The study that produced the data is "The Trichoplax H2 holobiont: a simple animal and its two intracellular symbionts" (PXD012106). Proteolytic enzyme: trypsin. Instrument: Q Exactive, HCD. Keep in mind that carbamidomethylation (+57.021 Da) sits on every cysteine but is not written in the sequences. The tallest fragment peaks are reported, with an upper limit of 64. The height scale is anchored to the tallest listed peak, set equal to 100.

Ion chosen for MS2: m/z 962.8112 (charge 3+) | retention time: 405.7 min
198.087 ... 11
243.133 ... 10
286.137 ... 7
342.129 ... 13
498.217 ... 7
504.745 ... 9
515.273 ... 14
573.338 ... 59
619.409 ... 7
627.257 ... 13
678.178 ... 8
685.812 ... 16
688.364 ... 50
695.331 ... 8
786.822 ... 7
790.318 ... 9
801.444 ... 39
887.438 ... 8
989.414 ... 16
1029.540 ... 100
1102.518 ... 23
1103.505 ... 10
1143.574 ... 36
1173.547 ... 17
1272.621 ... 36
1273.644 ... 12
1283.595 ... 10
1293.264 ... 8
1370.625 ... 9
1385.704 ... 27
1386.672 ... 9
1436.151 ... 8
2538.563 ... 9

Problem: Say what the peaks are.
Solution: {"y5": 573.338, "y6": 688.364, "y7": 801.444, "y9": 1029.540, "y9^2": 515.273, "y10": 1143.574, "y11": 1272.621, "y12": 1385.704, "b3": 286.137, "b5": 498.217, "b6": 627.257, "b7": 790.318, "b9": 989.414, "b10": 1102.518, "b11": 1173.547, "b12-H2O": 1283.595, "b13-H2O": 1370.625, "int(IE)": 243.133, "int(PDE)": 342.129}

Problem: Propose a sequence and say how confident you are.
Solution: LGDPDEYAQLAQSIIENPMLN[+0.9840]GEVIR
Assignment confidence: 99%